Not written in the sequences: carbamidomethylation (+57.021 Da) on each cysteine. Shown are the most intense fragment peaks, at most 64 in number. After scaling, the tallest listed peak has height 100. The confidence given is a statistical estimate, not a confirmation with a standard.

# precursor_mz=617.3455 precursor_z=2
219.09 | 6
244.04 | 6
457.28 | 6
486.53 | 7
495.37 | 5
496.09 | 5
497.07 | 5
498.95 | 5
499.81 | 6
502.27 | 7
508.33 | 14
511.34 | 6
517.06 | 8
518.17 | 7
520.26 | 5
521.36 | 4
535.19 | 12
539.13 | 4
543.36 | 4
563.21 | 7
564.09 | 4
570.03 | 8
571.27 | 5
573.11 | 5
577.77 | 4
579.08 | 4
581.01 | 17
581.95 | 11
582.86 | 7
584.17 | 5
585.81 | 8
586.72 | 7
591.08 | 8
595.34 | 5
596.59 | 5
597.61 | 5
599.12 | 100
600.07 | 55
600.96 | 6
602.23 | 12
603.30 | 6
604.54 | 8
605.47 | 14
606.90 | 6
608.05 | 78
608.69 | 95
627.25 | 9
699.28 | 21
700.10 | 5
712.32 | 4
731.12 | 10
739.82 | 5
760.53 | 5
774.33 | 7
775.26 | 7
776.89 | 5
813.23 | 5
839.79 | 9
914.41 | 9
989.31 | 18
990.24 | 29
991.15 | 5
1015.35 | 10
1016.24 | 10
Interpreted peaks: b2 = 219.09 | y10²⁺ = 508.33 | b5-H2O = 517.06 | b5 = 535.19 | y6-H2O = 584.17 | y6 = 602.23 | precursor-H2O²⁺ = 608.69 | y7 = 699.28 | y7 M+1 = 700.10 | b8 = 774.33 | y9 = 914.41 | y10 = 1015.35
Putative IDs:
1. AFTTNPAASLLK (confidence 0.99)
Explained intensity: 26%
Cleavages seen: 5 of 11
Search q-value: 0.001
Protein: FAS1 domain-containing protein (KP509_10G036000, A0A8T2U096)
Position in protein: 95-106
Organism: Ceratopteris richardii
Measured neutral mass: 1232.676 Da
Stretches of unproven order: A1-F2, T4-N5, S9-K12

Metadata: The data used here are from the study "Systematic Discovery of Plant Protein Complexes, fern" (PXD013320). The material is from Ceratopteris richardii. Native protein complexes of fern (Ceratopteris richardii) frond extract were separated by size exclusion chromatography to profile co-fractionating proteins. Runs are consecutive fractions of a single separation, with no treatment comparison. Recorded for this sample: run type: fraction series; material: frond extract; extract: native extract, size exclusion chromatography. Protease: trypsin. Measured on Orbitrap Fusion. Fragment tolerance: 0.5 m/z.